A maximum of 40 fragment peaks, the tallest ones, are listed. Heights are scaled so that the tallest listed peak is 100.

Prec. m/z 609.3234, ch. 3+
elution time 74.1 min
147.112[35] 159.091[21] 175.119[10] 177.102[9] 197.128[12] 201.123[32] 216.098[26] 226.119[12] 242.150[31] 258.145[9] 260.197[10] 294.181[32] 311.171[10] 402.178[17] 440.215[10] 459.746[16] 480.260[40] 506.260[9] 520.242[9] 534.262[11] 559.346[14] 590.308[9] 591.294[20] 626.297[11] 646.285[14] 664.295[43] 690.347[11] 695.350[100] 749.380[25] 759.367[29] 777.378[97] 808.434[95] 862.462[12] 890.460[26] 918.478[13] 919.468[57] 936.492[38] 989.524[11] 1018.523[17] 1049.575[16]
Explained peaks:
- 147.112: y1+
- 159.091: imm W
- 201.123: int(LS)
- 216.098: int(SQ)
- 226.119: b2-H2O+
- 242.150: int(LQ)
- 258.145: int(SGI)
- 294.181: y2+
- 402.178: int(SQW)
- 459.746: y7-H2O++
- 480.260: y3+
- 520.242: b4+
- 590.308: y4-H2O+
- 591.294: y4-NH3+
- 646.285: b6-H2O+
- 664.295: b6+
- 695.350: y5+
- 749.380: a7+
- 759.367: b7-H2O+
- 777.378: b7+
- 808.434: y6+
- 862.462: a8+
- 890.460: b8+
- 918.478: y7-H2O+
- 919.468: y7-NH3+
- 936.492: y7+
- 1018.523: b9+
- 1049.575: y8+
Candidate sequences:
- DKFESGILQLSQWFK [99%]
PTMs: none; Calculated monoisotopic mass: 1824.9410 Da; Mass error: +4.0 ppm; Explained intensity: 87%; Bond coverage: 9 of 14; Organism: Zalophus californianus

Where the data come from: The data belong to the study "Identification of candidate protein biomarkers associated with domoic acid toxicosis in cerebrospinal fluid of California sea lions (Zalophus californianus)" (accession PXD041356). Sample source (organism): Zalophus californianus. Digestion was done with trypsin. Data were collected on Orbitrap Fusion Lumos.